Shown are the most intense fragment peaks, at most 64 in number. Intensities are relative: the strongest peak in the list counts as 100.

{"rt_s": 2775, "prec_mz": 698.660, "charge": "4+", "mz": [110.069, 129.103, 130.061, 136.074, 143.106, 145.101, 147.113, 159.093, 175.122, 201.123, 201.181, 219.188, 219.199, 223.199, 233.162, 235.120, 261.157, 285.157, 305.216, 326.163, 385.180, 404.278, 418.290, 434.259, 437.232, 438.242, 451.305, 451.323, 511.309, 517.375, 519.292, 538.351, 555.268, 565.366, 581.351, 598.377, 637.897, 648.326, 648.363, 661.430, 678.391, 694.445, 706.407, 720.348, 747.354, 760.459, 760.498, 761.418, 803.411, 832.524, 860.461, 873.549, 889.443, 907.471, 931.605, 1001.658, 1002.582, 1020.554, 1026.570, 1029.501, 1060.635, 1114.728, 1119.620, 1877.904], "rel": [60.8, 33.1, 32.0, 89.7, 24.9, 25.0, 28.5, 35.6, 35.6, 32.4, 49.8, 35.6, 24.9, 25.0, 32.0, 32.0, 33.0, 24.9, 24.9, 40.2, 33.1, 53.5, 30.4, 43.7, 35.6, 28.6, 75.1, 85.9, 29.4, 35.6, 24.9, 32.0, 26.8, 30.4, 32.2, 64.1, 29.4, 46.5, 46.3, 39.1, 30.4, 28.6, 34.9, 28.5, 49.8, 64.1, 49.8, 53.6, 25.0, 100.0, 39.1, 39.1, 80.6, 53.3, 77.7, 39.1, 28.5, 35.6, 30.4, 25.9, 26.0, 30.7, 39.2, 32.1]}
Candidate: (itraq8)-EVDTASIVVWLLTEVPAGK(itraq8)R, 99%
Monoisotopic mass: 2790.6105 Da | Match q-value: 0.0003 | From protein: X-prolyl aminopeptidase 2 (XPNPEP2, A0ABI7W527) | Order not fixed by the main ion series: V2-D3, T4-S6, V9-W10, P16-K19
Marked peaks: y5 at 832.524, b6-H2O at 889.443, y6 at 931.605, b6 at 907.471, b3 at 648.363, b1 at 434.259, b8 at 1119.620, immonium W at 159.093, b7 at 1020.554, y1 at 175.122, y8(2+) at 581.351, y9(2+) at 637.897, y10(2+) at 694.445, y7 at 1060.635, intact tag at 305.216

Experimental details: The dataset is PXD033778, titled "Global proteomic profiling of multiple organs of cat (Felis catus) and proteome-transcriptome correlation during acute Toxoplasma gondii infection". Organism of origin: Felis catus. Sample conditions: time: 7 days post-infection. The proteins were cleaved with trypsin. Recorded on TripleTOF 5600.